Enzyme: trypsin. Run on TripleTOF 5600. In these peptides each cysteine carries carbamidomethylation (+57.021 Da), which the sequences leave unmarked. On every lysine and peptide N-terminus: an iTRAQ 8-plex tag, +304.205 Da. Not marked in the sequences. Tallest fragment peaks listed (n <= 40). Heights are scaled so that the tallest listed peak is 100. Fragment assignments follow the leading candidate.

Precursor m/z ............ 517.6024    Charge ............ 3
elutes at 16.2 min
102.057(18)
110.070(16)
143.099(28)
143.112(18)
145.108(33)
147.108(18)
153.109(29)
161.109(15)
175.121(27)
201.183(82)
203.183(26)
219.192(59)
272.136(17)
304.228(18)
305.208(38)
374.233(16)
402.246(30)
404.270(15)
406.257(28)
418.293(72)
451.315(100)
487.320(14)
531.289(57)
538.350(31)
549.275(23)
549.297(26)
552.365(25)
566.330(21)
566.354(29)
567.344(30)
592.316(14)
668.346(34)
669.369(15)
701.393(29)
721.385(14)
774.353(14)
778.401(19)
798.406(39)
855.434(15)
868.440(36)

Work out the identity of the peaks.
{"y(1) +R": 175.12, "y(3) +IN": 402.25, "y(4) +E": 531.29, "y(6) +GL": 701.39, "b(1) +L": 418.29, "y(2)-NH3": 272.14, "b(2)-H2O": 487.32, "immonium E": 102.06}

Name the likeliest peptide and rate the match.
{"LSTDEGLEINR": 0.99}

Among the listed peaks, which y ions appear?
y1, y3, y4 and y6.

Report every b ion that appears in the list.
b1.